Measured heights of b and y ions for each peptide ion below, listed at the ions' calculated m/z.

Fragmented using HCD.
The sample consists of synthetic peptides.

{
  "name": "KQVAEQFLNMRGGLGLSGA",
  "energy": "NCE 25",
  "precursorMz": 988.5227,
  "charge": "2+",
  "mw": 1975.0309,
  "mz_array": [234.108, 257.161, 347.193, 356.229, 404.214, 427.266, 517.298, 556.309, 574.320, 631.341, 684.367, 730.377, 786.919, 787.442, 815.430, 831.436, 860.446, 871.972, 915.488, 918.483, 924.475, 943.999, 944.520, 1032.526, 1058.563, 1145.609, 1189.603, 1292.678, 1345.704, 1420.737, 1549.779],
  "intensity_array": [80, 140, 40, 340, 70, 210, 50, 350, 30, 130, 240, 40, 370, 370, 240, 240, 50, 1000, 930, 270, 290, 310, 500, 530, 100, 330, 90, 300, 60, 140, 40],
  "ann": ["y3", "b2", "y4", "b3", "y5", "b4", "y6", "b5", "y7", "y8", "b6", "b13^2+", "b14^2+", "y9", "b15^2+", "b7", "y17^2+", "b16^2+", "b17^2+", "y10", "y18^2+", "b18^2+", "b8", "y11", "b9", "y12", "b10", "y13", "b11", "y14", "y15"]
}

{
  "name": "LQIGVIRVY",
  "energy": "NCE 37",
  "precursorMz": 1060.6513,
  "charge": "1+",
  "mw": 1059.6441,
  "mz_array": [182.081, 242.150, 281.150, 355.234, 412.255, 437.251, 511.324, 550.335, 624.408, 706.425, 780.509, 819.509, 879.577],
  "intensity_array": [60, 1000, 50, 130, 350, 100, 250, 80, 50, 50, 380, 60, 70],
  "ann": ["y1", "b2", "y2", "b3", "b4", "y3", "b5", "y4", "b6", "y6", "b7", "y7", "b8"]
}

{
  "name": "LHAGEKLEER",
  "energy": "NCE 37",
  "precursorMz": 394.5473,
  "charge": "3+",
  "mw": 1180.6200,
  "mz_array": [175.119, 251.150, 273.648, 304.162, 318.677, 322.187, 337.695, 379.209, 402.217, 430.727, 433.204, 466.246, 508.251, 534.775, 546.288, 674.383, 803.426, 860.447, 931.484],
  "intensity_array": [700, 620, 20, 460, 50, 120, 130, 30, 10, 90, 980, 120, 50, 30, 1000, 240, 40, 150, 110],
  "ann": ["y1", "b2", "y4^2+", "y2", "b6^2+", "b3", "y5^2+", "b4", "y6^2+", "y7^2+", "y3", "y8^2+", "b5", "y9^2+", "y4", "y5", "y6", "y7", "y8"]
}

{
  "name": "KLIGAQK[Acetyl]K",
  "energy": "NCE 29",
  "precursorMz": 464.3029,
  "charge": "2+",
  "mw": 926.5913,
  "mz_array": [147.113, 242.186, 317.218, 343.713, 355.270, 445.277, 483.329, 516.314, 573.336, 611.388, 686.420, 781.493, 799.504],
  "intensity_array": [238, 179, 250, 24, 131, 83, 36, 95, 678, 36, 1000, 60, 452],
  "ann": ["y1", "b2", "y2", "y6^2+", "b3", "y3", "b5", "y4", "y5", "b6", "y6", "b7", "y7"]
}

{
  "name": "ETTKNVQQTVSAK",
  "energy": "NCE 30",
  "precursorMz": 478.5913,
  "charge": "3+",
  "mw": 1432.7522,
  "mz_array": [147.113, 218.150, 231.098, 305.182, 317.182, 404.250, 505.298, 551.814, 602.338, 633.357, 652.862, 673.352, 761.415, 801.410, 860.484],
  "intensity_array": [260, 180, 90, 900, 20, 450, 1000, 120, 190, 960, 20, 60, 440, 40, 220],
  "ann": ["y1", "y2", "b2", "y3", "y6^2+", "y4", "y5", "y10^2+", "y11^2+", "y6", "y12^2+", "b6", "y7", "b7", "y8"]
}

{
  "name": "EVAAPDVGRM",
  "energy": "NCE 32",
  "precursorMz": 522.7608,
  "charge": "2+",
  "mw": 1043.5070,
  "mz_array": [229.118, 300.155, 337.668, 363.181, 371.193, 373.187, 462.249, 577.276, 674.329, 745.366, 816.403],
  "intensity_array": [150, 160, 350, 50, 20, 30, 330, 100, 1000, 180, 470],
  "ann": ["b2", "b3", "y6^2+", "y3", "b4", "y7^2+", "y4", "y5", "y6", "y7", "y8"]
}

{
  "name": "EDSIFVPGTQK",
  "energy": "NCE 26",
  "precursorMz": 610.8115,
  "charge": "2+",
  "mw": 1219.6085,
  "mz_array": [245.077, 275.171, 332.109, 433.241, 445.193, 530.293, 592.261, 629.362, 691.330, 776.430, 889.514, 976.546],
  "intensity_array": [70, 10, 140, 20, 50, 1000, 40, 260, 20, 540, 50, 80],
  "ann": ["b2", "y2", "b3", "y4", "b4", "y5", "b5", "y6", "b6", "y7", "y8", "y9"]
}

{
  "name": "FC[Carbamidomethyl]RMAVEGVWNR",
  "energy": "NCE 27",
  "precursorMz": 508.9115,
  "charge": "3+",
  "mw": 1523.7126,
  "mz_array": [175.119, 232.607, 238.124, 287.658, 289.162, 308.106, 333.646, 380.690, 383.180, 447.702, 464.207, 475.241, 574.310, 595.248, 609.314, 631.331, 666.285, 689.329, 760.374, 765.353, 859.442, 894.396, 930.479, 951.418, 1050.486],
  "intensity_array": [100, 20, 60, 50, 200, 20, 180, 10, 110, 60, 60, 990, 160, 50, 110, 1000, 580, 180, 620, 420, 80, 140, 20, 310, 50],
  "ann": ["y1", "b3^2+", "y3^2+", "y4^2+", "y2", "b2", "b5^2+", "y6^2+", "b6^2+", "b7^2+", "b3", "y3", "y4", "b4", "y10^2+", "y5", "b5", "y11^2+", "y6", "b6", "y7", "b7", "y8", "b8", "b9"]
}

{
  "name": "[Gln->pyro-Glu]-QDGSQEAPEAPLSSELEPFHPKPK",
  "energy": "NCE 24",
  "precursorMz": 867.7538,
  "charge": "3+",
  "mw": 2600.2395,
  "mz_array": [147.113, 227.066, 244.166, 284.088, 371.120, 425.750, 469.313, 499.178, 628.221, 699.258, 803.435, 838.954, 850.493, 903.475, 952.002, 987.520, 1052.042, 1395.727],
  "intensity_array": [20, 10, 30, 30, 60, 20, 40, 130, 340, 80, 160, 60, 60, 30, 1000, 430, 170, 20],
  "ann": ["y1", "b2", "y2", "b3", "b4", "y7^2+", "y4", "b5", "b6", "b7", "y14^2+", "y15^2+", "y7", "y16^2+", "y17^2+", "y18^2+", "y19^2+", "y12"]
}

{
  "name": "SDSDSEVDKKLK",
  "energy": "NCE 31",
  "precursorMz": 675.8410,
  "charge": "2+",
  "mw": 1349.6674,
  "mz_array": [147.113, 203.066, 260.197, 290.098, 388.292, 405.125, 473.782, 516.387, 531.295, 574.812, 602.788, 631.414, 632.325, 730.482, 835.295, 859.525, 946.557, 1091.485, 1148.616, 1204.569],
  "intensity_array": [260, 350, 210, 170, 110, 140, 110, 190, 100, 1000, 170, 140, 120, 220, 110, 130, 280, 180, 180, 240],
  "ann": ["y1", "b2", "y2", "b3", "y3", "b4", "y8^2+", "y4", "y9^2+", "y10^2+", "b11^2+", "y5", "y11^2+", "y6", "b8", "y7", "y8", "b10", "y10", "b11"]
}

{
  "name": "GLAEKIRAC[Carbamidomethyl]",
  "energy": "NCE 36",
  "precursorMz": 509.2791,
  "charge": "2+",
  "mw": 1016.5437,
  "mz_array": [171.113, 179.048, 242.150, 250.086, 324.187, 384.740, 388.708, 406.187, 424.226, 480.768, 519.271, 647.366, 768.473, 776.408, 847.445],
  "intensity_array": [550, 110, 220, 40, 140, 40, 50, 230, 230, 70, 550, 760, 40, 620, 1000],
  "ann": ["b2", "y1", "b3", "y2", "y5^2+", "b7^2+", "y6^2+", "y3", "y7^2+", "y8^2+", "y4", "y5", "b7", "y6", "y7"]
}

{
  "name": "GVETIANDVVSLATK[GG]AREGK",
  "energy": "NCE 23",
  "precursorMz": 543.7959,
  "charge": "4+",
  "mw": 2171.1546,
  "mz_array": [157.097, 286.140, 363.212, 387.187, 392.223, 425.246, 452.254, 458.268, 487.773, 500.271, 534.625, 558.304, 571.309, 587.831, 595.999, 629.681, 637.365, 672.695, 685.352, 686.899, 744.412, 800.378, 801.434, 836.952, 893.495, 899.447],
  "intensity_array": [160, 50, 10, 50, 30, 60, 50, 20, 130, 80, 40, 110, 20, 650, 90, 110, 1000, 80, 10, 110, 130, 170, 160, 280, 50, 50],
  "ann": ["b2", "b3", "y9^3+", "b4", "y10^3+", "y11^3+", "y7^2+", "y12^3+", "y8^2+", "b5", "y14^3+", "y15^3+", "b6", "y10^2+", "y16^3+", "y17^3+", "y11^2+", "y18^3+", "b7", "y12^2+", "y13^2+", "b8", "y14^2+", "y15^2+", "y16^2+", "b9"]
}